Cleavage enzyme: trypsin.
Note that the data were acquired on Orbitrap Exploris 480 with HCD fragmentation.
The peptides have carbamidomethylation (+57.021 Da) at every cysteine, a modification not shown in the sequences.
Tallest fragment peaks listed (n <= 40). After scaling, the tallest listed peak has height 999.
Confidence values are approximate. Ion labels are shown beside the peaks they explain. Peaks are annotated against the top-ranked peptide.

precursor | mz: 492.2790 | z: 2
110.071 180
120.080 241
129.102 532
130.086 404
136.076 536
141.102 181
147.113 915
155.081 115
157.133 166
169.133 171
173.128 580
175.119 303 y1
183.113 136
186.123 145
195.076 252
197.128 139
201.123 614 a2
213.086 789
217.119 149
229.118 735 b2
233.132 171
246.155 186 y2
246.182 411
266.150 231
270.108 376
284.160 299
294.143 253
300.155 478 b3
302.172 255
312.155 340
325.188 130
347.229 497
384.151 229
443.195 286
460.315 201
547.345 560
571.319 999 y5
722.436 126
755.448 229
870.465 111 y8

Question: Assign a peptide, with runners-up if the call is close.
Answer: LDALPVEAR, 99%

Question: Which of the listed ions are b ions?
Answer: b2 and b3.